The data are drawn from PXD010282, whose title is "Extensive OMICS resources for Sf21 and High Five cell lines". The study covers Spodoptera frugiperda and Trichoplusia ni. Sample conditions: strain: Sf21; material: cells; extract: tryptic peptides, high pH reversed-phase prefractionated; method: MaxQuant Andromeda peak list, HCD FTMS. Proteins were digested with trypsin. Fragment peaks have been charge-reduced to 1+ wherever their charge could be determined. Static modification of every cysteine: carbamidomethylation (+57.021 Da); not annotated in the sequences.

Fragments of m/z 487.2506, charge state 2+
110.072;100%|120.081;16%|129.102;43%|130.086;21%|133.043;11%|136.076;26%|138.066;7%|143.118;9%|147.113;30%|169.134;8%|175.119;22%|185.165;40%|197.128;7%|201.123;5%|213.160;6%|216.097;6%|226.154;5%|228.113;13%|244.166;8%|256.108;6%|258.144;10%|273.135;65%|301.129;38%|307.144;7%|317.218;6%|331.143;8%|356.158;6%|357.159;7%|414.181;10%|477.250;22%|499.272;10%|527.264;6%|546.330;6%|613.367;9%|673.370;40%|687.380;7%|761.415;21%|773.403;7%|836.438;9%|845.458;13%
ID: HYPVCGLK
Posterior probability: 99%
Theoretical neutral mass: 972.4851 Da
Precursor mass error: +1.6 ppm
Share of listed intensity explained: 66%
Cleavages seen: 5 of 7
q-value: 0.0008
Observed mass: 972.487 Da
Residues the ladder does not order: P3-V4, G6-L7
Fragment assignments:
110.072;100% (immonium H)|120.081;16% (none)|129.102;43% (y1-H2O)|130.086;21% (y1-NH3)|133.043;11% (immonium C(cam))|136.076;26% (immonium Y)|138.066;7% (none)|143.118;9% (none)|147.113;30% (y1)|169.134;8% (internal-PV-CO)|175.119;22% (none)|185.165;40% (none)|197.128;7% (internal-PV)|201.123;5% (none)|213.160;6% (none)|216.097;6% (none)|226.154;5% (none)|228.113;13% (none)|244.166;8% (none)|256.108;6% (none)|258.144;10% (none)|273.135;65% (a2)|301.129;38% (b2)|307.144;7% (none)|317.218;6% (y3)|331.143;8% (internal-CGL)|356.158;6% (none)|357.159;7% (internal-PVC)|414.181;10% (internal-PVCG)|477.250;22% (y4)|499.272;10% (none)|527.264;6% (internal-PVCGL)|546.330;6% (none)|613.367;9% (none)|673.370;40% (y6)|687.380;7% (none)|761.415;21% (none)|773.403;7% (none)|836.438;9% (y7)|845.458;13% (none)